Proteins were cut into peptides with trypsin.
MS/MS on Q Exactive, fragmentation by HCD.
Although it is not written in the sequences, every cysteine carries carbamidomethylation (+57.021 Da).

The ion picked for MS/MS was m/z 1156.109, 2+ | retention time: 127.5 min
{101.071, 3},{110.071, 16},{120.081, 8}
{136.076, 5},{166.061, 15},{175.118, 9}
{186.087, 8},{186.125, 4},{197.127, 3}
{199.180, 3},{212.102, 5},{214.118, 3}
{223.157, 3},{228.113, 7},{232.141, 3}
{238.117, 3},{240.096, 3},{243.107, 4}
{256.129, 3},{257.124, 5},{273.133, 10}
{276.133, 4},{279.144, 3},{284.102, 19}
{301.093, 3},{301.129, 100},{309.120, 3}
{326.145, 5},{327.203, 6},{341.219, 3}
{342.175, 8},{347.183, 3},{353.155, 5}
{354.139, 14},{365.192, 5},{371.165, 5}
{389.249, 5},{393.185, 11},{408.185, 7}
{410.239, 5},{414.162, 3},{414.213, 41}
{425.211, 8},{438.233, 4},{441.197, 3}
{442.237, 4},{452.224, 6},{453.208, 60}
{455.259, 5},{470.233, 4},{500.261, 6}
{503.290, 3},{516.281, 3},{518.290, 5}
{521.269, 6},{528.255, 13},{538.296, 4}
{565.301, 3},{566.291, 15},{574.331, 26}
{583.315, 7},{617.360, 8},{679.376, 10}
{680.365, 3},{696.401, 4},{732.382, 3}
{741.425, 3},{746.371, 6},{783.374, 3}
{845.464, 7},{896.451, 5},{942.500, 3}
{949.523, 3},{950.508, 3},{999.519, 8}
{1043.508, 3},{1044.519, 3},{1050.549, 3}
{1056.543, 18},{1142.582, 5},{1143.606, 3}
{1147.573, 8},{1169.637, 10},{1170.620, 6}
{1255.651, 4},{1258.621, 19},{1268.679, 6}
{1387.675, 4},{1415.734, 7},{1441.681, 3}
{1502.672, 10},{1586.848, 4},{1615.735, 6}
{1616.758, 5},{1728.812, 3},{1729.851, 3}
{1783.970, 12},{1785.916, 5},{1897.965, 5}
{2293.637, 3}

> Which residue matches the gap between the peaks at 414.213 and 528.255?
A residue mass of 114.043, that of asparagine (N), matches the observed gap of 114.042.

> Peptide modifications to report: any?
No modifications to list.

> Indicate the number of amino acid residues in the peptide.
23 amino acid residues.

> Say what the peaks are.
175.118  y(1) +R
232.141  y(2) +G
503.290  y(5) +GLT
574.331  y(6) +A
746.371  y(8) +GD
845.464  y(9) +V
942.500  y(10) +P
999.519  y(11) +G
500.261  y(11)²⁺
1056.543  y(12) +G
1169.637  y(13) +I
1268.679  y(14) +V
1783.970  y(19)
949.523  y(20)²⁺ +N
301.129  b(2) +YH
414.213  b(3) +I
528.255  b(4) +N
783.374  b(7) +PTG
896.451  b(8) +L
1142.582  b(10) +FV
273.133  a(2)
197.127  PV internal
212.102  NP internal
238.117  PTG-H2O internal
256.129  PTG internal
327.203  VIGG internal
365.192  HIN internal
516.281  PTGLF internal
110.071  H immonium
120.081  F immonium
136.076  Y immonium

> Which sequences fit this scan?
1. YHINPTGLFVIGGPVGDAGLTGR (confident, 99%)

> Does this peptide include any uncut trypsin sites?
Missed cleavages: none.

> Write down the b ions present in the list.
b2, b3, b4, b7, b8 and b10.

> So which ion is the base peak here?
At m/z 301.129 the ion is b(2), which denotes the first 2 residues (YH), charge 1+.